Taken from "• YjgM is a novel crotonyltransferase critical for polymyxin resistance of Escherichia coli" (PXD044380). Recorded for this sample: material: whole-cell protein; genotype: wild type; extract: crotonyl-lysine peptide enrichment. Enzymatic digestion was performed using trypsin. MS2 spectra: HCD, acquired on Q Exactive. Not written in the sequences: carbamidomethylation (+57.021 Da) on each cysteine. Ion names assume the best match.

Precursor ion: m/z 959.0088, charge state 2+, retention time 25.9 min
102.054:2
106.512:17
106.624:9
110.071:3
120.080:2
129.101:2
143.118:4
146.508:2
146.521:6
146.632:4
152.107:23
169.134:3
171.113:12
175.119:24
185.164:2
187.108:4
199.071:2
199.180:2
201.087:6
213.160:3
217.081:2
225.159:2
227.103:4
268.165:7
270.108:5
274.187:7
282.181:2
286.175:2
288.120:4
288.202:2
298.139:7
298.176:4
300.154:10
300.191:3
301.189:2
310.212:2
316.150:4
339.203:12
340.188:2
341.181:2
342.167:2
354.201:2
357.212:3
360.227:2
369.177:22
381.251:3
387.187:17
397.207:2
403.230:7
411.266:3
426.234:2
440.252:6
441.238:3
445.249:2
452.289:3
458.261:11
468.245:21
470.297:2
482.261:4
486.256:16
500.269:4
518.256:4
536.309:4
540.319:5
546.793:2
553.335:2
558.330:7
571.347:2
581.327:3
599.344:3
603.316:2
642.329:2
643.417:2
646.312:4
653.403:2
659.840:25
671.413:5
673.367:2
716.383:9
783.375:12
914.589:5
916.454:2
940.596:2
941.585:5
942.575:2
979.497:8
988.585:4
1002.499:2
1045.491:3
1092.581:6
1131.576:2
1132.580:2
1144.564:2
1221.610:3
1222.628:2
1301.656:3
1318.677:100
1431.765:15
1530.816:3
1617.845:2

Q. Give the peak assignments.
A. 175.12: y1 +R | 274.19: y2 +V | 403.23: y3 +E | 518.26: y4 +D | 646.31: y5 +Q | 783.38: y6 +H | 979.50: y7 +K[+68.0262] | 1092.58: y8 +I | 546.79: y8++ | 1318.68: y10 +PE | 659.84: y10++ | 1431.77: y11 +I | 716.38: y11++ | 1530.82: y12 +V | 171.11: b2 +VA | 300.15: b3 +E | 387.19: b4 +S | 486.26: b5 +V | 599.34: b6 +I | 1301.66: y10-NH3 | 369.18: b4-H2O | 468.25: b5-H2O | 581.33: b6-H2O | 143.12: a2 | 458.26: a5 | 571.35: a6 | 185.16: VI-CO internal | 187.11: SV internal | 199.07: ES-H2O internal | 201.09: AE internal | 213.16: VI internal | 217.08: ES internal | 227.10: PE internal | 270.11: AES-H2O internal | 282.18: SVI-H2O internal | 288.12: AES internal | 298.14: ESV-H2O internal | 300.19: SVI internal | 310.21: IK[+68.0262] internal | 316.15: ESV internal | 340.19: IPE internal | 536.31: PEIK[+68.0262] internal | 673.37: PEIK[+68.0262]H internal | 102.05: Imm-E | 110.07: Imm-H

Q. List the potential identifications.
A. VAESVIPEIK[+68.0262]HQDEVR
Confidence: confident, 99%
Competing matches: none in contention